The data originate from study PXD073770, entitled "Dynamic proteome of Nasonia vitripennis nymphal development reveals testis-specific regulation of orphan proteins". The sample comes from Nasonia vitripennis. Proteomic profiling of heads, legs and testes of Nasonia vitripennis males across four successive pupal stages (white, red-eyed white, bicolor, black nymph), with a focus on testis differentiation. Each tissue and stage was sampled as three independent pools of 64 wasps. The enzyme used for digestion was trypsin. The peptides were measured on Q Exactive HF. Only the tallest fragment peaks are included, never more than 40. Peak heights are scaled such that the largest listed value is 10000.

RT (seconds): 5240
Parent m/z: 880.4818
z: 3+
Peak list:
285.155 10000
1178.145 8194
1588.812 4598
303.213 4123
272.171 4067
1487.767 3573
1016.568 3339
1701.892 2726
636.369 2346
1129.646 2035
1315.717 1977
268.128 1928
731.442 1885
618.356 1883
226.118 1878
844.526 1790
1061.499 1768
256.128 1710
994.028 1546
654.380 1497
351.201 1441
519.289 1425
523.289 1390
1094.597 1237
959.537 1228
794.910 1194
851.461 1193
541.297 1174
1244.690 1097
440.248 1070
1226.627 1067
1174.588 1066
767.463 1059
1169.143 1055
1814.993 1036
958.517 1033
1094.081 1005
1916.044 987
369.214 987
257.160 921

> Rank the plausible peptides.
NGIPASIATLLTGDADIGDILVTDKR
P(correct): 0.99

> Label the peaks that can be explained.
303.213 (y2), 519.289 (y4), 618.356 (y5), 731.442 (y6), 844.526 (y7), 959.537 (y8), 1016.568 (y9), 1129.646 (y10), 1244.690 (y11), 1315.717 (y12), 1487.767 (y14), 1588.812 (y15), 794.910 (y15++), 1701.892 (y16), 851.461 (y16++), 1814.993 (y17), 1916.044 (y18), 958.517 (y18++), 994.028 (y19++), 1094.081 (y21++), 1178.145 (y23++), 285.155 (b3), 1169.143 (y23-H2O++), 268.128 (b3-NH3), 257.160 (a3), 256.128 (internal-PAS), 369.214 (internal-IPAS), 440.248 (internal-PASIA), 541.297 (internal-PASIAT)

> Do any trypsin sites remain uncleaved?
1 missed: after K25.

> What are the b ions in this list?
b3.

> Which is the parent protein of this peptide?
aldehyde dehydrogenase (NAD(+)) (A0A7M6UE91), residues 230 to 255 (shared; other genes: 2).